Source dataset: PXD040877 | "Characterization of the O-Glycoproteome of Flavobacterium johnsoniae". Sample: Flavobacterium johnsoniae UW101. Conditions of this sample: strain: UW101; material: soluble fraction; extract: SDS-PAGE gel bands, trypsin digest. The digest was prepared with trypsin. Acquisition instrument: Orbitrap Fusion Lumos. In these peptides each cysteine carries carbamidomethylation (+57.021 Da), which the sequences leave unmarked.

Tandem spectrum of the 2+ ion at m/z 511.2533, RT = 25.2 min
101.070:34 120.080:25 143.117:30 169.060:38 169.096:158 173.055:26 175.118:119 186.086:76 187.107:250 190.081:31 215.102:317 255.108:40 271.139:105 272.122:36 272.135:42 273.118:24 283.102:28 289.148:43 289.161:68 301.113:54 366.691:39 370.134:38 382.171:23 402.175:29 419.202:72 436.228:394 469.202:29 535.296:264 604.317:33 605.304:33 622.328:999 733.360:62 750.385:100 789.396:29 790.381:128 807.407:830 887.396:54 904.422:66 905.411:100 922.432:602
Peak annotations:
  175.118 y1 +R
  289.161 y2 +N
  436.228 y3 +F
  535.296 y4 +V
  622.328 y5 +S
  750.385 y6 +Q
  807.407 y7 +G
  922.432 y8 +D
  215.102 b2 +VD
  272.122 b3 +G
  272.135 y2-NH3
  419.202 y3-NH3
  604.317 y5-H2O
  605.304 y5-NH3
  366.691 y6-H2O^2
  789.396 y7-H2O
  790.381 y7-NH3
  904.422 y8-H2O
  905.411 y8-NH3
  382.171 b4-H2O
  469.202 b5-H2O
  187.107 a2
  173.055 int. DG
  186.086 int. GQ
  255.108 int. GQS-H2O
  273.118 int. GQS
  301.113 int. DGQ
  101.070 immonium Q
  120.080 immonium F
Possible sequences:
* VDGQSVFNR	99%
Elemental formula: C43H68N14O15
Backbone bonds with an ion: 8 of 8
Protein's organism: Flavobacterium johnsoniae
Residues whose order the peaks leave open: none